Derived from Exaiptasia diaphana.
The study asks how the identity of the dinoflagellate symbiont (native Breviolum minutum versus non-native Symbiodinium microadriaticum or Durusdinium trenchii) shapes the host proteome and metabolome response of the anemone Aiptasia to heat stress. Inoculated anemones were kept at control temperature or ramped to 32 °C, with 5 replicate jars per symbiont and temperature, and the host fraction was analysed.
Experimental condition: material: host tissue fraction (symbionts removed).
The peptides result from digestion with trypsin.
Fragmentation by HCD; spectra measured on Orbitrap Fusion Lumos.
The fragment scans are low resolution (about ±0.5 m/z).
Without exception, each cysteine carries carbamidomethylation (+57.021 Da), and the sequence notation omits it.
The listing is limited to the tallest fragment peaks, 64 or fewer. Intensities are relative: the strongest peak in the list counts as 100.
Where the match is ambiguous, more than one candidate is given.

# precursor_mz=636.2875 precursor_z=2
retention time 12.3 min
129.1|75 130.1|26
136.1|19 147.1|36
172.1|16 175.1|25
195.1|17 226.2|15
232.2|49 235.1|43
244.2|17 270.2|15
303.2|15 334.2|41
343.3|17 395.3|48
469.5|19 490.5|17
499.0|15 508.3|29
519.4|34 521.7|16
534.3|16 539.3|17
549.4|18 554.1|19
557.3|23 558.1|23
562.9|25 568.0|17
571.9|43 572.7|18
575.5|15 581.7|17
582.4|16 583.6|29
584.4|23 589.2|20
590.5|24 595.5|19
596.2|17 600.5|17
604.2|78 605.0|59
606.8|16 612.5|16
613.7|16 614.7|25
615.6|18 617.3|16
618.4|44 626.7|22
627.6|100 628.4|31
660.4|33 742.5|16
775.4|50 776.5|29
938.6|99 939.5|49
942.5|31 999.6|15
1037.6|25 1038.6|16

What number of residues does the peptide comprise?
It has 11 residues.

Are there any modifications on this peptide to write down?
Yes, the peptide carries oxidation on M1.

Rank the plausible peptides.
M[+15.9949]SVYDANKDGR
Posterior probability: 0.99

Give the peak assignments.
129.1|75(unknown) 130.1|26(unknown)
136.1|19(immonium Y) 147.1|36(unknown)
172.1|16(unknown) 175.1|25(y1)
195.1|17(unknown) 226.2|15(unknown)
232.2|49(y2) 235.1|43(b2)
244.2|17(unknown) 270.2|15(unknown)
303.2|15(unknown) 334.2|41(b3)
343.3|17(unknown) 395.3|48(unknown)
469.5|19(unknown) 490.5|17(unknown)
499.0|15(unknown) 508.3|29(unknown)
519.4|34(y9^2+) 521.7|16(unknown)
534.3|16(unknown) 539.3|17(unknown)
549.4|18(b10^2+) 554.1|19(unknown)
557.3|23(unknown) 558.1|23(unknown)
562.9|25(y10^2+) 568.0|17(unknown)
571.9|43(unknown) 572.7|18(unknown)
575.5|15(unknown) 581.7|17(unknown)
582.4|16(unknown) 583.6|29(unknown)
584.4|23(unknown) 589.2|20(y5)
590.5|24(unknown) 595.5|19(unknown)
596.2|17(unknown) 600.5|17(unknown)
604.2|78(unknown) 605.0|59(unknown)
606.8|16(unknown) 612.5|16(unknown)
613.7|16(unknown) 614.7|25(unknown)
615.6|18(unknown) 617.3|16(unknown)
618.4|44(unknown) 626.7|22(unknown)
627.6|100(prec-H2O^2+) 628.4|31(unknown)
660.4|33(y6) 742.5|16(unknown)
775.4|50(y7) 776.5|29(y7 iso1)
938.6|99(y8) 939.5|49(y8 iso1)
942.5|31(unknown) 999.6|15(unknown)
1037.6|25(y9) 1038.6|16(y9 iso1)